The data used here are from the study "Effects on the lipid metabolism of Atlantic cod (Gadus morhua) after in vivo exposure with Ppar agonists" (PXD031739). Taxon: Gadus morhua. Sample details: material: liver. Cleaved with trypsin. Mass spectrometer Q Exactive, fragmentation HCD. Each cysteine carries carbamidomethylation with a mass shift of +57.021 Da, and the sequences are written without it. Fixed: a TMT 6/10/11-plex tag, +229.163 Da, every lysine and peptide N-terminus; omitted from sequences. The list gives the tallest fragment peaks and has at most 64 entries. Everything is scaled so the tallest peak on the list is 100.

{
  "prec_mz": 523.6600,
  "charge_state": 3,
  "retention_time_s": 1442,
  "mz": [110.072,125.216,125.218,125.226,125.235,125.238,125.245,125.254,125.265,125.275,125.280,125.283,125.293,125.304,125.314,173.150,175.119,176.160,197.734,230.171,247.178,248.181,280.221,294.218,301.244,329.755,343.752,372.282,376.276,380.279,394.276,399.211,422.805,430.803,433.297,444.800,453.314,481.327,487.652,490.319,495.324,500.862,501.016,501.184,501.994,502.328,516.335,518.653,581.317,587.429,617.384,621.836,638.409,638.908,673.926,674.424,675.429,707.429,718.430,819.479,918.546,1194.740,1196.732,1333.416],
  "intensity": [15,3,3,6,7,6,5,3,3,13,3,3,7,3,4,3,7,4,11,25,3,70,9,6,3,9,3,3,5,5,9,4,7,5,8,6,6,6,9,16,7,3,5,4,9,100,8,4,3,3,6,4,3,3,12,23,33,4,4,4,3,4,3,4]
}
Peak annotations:
  230.171 intact tag
  294.218 b1++
  343.752 b2++
  376.276 y1+
  394.276 b3++
  433.297 y2+
  444.800 b4++
  495.324 b5++
  502.328 precursor-CH4SO+++
  516.335 y3-CH4SO+
  587.429 b1+
  617.384 y4-CH4SO+
  718.430 y5-CH4SO+
  819.479 y6-CH4SO+
  918.546 y7-CH4SO+
Potential peptides: {"KVTTTM[Oxidation]GK": "90%"}
Mass error: +0.4 ppm | Explained intensity: 34% | Cleavages seen: 7 of 7 | Source protein: 60S ribosomal protein L27 (rpl27, A0A8C5F6E6) | Protein positions: 52-59 | Protein's organism: Gadus morhua